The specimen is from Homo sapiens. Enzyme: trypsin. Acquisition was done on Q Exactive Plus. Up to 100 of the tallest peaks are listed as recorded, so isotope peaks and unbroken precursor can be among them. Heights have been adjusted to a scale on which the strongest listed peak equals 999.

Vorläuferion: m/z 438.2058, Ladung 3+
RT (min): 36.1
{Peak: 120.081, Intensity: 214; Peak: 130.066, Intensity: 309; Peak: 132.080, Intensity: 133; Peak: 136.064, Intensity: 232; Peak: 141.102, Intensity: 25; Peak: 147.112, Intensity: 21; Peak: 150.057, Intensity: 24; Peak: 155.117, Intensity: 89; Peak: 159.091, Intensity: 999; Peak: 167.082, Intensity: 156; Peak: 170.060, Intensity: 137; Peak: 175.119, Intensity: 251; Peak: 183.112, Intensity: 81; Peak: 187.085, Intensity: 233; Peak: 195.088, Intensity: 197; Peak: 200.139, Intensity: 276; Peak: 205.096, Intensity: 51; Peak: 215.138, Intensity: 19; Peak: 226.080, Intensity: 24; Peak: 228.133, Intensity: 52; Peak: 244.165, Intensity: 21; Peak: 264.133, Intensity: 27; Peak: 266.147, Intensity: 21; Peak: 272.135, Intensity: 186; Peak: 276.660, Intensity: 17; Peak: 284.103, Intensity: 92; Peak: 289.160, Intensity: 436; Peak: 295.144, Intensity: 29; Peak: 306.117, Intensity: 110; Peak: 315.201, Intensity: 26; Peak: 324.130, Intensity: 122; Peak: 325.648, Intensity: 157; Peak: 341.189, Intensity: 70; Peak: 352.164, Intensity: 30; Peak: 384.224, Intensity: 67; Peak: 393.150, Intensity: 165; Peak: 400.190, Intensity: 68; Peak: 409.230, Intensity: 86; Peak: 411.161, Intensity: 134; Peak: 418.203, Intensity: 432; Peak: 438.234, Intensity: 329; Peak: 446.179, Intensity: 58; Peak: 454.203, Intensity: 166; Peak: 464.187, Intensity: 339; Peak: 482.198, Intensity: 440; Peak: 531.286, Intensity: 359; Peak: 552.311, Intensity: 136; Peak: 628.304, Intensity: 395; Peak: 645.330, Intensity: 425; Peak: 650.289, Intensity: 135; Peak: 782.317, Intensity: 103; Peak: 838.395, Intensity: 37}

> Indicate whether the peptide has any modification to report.
No, none.

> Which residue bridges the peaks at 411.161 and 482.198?
The gap amounts to 71.037; the matching residue is alanine (A) at residue mass 71.037.

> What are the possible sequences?
HGESAWNLENR [99%]

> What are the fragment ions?
ion	m/z
imm. W	159.09
y1	175.12
b2	195.09
int NL-CO	200.14
int NL	228.13
y4++	266.15
y2-NH3	272.14
y2	289.16
b3-H2O	306.12
b3	324.13
b4-H2O	393.15
y3-H2O	400.19
b4	411.16
y3	418.20
a5	454.20
b5-H2O	464.19
b5	482.20
y4	531.29
y5-NH3	628.30
y5	645.33
b7	782.32

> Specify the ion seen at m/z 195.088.
The signal at m/z 195.088 corresponds to b2, namely the first 2 residues (HG), charge 1+.

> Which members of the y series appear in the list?
y1, y2, y3, y4 and y5.

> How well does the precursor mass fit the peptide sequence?
That is an error of 0.0 ppm, since the calculated m/z is 438.2058.

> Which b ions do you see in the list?
b2, b3, b4, b5 and b7.